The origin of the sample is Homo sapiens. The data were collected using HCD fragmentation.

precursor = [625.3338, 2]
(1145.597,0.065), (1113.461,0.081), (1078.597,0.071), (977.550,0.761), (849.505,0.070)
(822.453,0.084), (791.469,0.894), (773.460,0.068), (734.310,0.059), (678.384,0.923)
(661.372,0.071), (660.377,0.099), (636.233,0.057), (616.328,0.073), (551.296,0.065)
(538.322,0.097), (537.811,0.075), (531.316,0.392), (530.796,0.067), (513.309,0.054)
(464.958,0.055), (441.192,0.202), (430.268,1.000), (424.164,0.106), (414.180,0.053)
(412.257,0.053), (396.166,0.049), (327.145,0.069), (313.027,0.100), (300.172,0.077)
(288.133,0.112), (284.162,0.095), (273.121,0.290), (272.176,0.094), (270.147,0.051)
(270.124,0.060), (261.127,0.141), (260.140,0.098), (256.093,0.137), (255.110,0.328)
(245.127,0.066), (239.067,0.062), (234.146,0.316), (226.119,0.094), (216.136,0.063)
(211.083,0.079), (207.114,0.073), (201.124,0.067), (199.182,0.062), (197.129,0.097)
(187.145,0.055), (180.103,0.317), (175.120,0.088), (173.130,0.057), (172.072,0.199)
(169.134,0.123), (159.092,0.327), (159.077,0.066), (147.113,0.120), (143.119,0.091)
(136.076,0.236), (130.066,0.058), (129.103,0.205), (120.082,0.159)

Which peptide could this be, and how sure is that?
NGTWLFTPVSK, 99%

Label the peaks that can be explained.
{"120.082": "F immonium", "129.103": "y1-H2O", "147.113": "y1", "159.077": "internal GT", "159.092": "W immonium", "169.134": "internal PV-CO", "172.072": "b2", "197.129": "internal PV", "216.136": "y2-H2O", "234.146": "y2", "245.127": "a3", "255.110": "b3-H2O", "256.093": "b3-NH3", "272.176": "internal WL-CO", "273.121": "b3", "284.162": "internal PVS", "300.172": "internal WL", "412.257": "y4-H2O", "430.268": "y4", "441.192": "b4-H2O", "513.309": "y5-H2O", "530.796": "y9-H2O^2", "531.316": "y5", "616.328": "precursor-H2O^2", "660.377": "y6-H2O", "678.384": "y6", "773.460": "y7-H2O", "791.469": "y7", "977.550": "y8", "1078.597": "y9"}

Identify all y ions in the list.
y1, y2, y4, y5, y6, y7, y8 and y9.

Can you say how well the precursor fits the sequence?
Since the calculated m/z is 625.3324, the error works out to +2.2 ppm.

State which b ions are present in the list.
b2 and b3.

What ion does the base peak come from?
It is y4 at m/z 430.268: the last 4 residues (PVSK), charge 1+.